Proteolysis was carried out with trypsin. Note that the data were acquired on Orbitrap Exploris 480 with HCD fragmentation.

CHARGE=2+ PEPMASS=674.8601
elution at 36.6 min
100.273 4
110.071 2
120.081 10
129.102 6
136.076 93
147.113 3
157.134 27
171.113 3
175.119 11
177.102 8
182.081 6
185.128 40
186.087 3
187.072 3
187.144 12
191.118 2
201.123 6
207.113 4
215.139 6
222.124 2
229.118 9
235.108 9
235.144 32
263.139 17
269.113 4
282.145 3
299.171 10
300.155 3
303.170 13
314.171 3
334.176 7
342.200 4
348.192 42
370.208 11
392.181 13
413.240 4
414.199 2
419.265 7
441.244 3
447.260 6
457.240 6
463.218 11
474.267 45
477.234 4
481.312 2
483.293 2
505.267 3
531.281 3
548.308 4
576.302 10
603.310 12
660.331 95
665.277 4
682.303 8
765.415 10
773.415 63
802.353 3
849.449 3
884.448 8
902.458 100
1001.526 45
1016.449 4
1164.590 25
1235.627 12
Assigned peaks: y1+ 175.119; y4+ 474.267; y5+ 603.310; y6+ 660.331; y7+ 773.415; y8+ 902.458; y9+ 1001.526; y10+ 1164.590; y11+ 1235.627; b2+ 185.128; b3+ 348.192; b4+ 447.260; b5+ 576.302; y4-NH3+ 457.240; y8-H2O+ 884.448; a2+ 157.134; a4+ 419.265; a5+ 548.308; LG internal 171.113; GE internal 187.072; VE-CO internal 201.123; AY-CO internal 207.113; VE internal 229.118; AY internal 235.108; YV-CO internal 235.144; YV internal 263.139; ELG-H2O internal 282.145; ELG internal 300.155; AYV internal 334.176; VEL internal 342.200; YVE internal 392.181; AYVE internal 463.218; YVEL internal 505.267; immonium Y 136.076
Hits:
1. IAYVELGEPTTR: 99%
Modifications: none | Calculated monoisotopic mass: 1347.7034 Da | Precursor mass error: +1.6 ppm | Explained intensity: 83% | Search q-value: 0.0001 | Measured neutral mass: 1347.706 Da | Stretches of unproven order: P9-T11